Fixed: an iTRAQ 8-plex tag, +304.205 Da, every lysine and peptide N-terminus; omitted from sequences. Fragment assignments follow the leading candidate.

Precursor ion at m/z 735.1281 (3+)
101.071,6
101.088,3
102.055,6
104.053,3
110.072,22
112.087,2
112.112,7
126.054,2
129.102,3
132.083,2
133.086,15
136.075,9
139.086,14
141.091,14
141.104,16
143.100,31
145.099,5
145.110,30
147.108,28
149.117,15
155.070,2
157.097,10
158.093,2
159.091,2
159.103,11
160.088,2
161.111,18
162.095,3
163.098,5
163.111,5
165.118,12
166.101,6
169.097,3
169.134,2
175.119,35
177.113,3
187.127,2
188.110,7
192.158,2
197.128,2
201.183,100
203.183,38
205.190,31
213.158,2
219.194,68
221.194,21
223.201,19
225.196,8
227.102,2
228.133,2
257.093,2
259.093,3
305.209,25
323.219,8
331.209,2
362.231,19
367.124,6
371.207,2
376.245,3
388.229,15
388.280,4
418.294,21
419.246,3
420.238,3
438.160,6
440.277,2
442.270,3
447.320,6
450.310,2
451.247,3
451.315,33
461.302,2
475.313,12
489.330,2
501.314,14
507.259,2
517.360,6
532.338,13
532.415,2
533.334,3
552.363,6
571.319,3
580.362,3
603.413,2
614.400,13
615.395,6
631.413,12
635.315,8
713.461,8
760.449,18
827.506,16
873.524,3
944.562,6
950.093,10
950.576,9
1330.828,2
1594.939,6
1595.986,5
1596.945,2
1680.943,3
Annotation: 102.055 = E immonium, 112.087 = R-NH3 immonium, 158.093 = y1-NH3, 175.119 = y1, 305.209 = intact tag, 331.209 = y3, 362.231 = b1, 371.207 = y4-NH3, 388.229 = y4, 447.320 = a2, 475.313 = b2, 501.314 = y5, 532.338 = b3, 603.413 = a4, 614.400 = y6, 631.413 = b4, 713.461 = y7, 760.449 = b5, 827.506 = y8, 873.524 = b6, 944.562 = b7, 1330.828 = y10
Matches: {"GLGVEIAKNVILGGVR": 0.99}
Mods: only the fixed ones; Mass error: -2.2 ppm; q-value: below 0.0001; Measured neutral mass: 2202.362 Da; Stretches of unproven order: G14-V15

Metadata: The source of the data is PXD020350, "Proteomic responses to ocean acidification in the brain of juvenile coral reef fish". The sample is from Acanthochromis polyacanthus. Proteins were subjected to digestion with trypsin. Instrument: Q Exactive HF.